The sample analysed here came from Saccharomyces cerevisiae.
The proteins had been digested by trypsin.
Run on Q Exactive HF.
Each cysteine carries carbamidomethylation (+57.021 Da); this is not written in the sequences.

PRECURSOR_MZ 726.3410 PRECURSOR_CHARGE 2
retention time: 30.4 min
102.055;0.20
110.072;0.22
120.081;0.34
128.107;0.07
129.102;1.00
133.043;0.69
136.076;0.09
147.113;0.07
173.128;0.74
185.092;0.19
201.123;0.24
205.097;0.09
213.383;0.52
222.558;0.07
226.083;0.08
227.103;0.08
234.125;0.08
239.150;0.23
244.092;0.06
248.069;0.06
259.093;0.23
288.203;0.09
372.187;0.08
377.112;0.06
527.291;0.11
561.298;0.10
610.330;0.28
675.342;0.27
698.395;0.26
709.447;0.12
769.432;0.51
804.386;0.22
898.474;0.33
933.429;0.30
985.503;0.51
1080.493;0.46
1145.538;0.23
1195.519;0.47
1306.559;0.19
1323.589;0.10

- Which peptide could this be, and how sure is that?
  * KQDFEENGSLER - 99%

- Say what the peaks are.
    102.055 immonium E
  120.081 immonium F
  239.150 b2-H2O
  372.187 b3
  561.298 y5
  675.342 y6
  804.386 y7
  933.429 y8
  1080.493 y9
  1195.519 y10
  1306.559 y11-NH3
  1323.589 y11

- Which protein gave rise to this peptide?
  V-type proton ATPase subunit B (VMA2, P16140), residues 226 to 237.

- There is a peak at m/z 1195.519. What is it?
  Ion y10 is the peak at m/z 1195.519: the last 10 residues (DFEENGSLER), charge 1+.

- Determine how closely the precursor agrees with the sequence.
  The error is -1.0 ppm relative to the theoretical m/z of 726.3417.

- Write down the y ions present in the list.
  y5, y6, y7, y8, y9, y10 and y11.